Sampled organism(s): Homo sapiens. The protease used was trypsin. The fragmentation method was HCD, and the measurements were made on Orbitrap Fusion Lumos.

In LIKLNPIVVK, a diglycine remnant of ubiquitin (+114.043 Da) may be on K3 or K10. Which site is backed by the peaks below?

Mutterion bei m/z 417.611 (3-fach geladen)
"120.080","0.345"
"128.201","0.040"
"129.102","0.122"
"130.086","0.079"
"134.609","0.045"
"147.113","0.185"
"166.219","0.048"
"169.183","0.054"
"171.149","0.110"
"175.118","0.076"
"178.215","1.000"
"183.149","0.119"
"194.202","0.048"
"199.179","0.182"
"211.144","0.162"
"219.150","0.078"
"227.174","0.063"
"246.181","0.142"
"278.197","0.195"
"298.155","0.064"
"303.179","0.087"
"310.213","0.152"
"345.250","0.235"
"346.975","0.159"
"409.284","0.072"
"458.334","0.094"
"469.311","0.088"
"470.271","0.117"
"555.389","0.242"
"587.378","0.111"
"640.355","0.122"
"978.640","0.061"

The location is K3: LIK(gg)LNPIVVK. K3 accounts for y5++ at 278.197, y3+ at 345.250 and y5+ at 555.389, which K10 cannot do.

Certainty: confident
Peak annotations:
mz,ion
147.113,y1+ +K
246.181,y2+ +V
345.250,y3+ +V
458.334,y4+ +I
555.389,y5+ +P
278.197,y5++
227.174,b2+ +LI
469.311,b3+ +K(gg)
129.102,y1-H2O+
130.086,y1-NH3+
199.179,a2+
310.213,int. PIV
470.271,int. K(gg)LN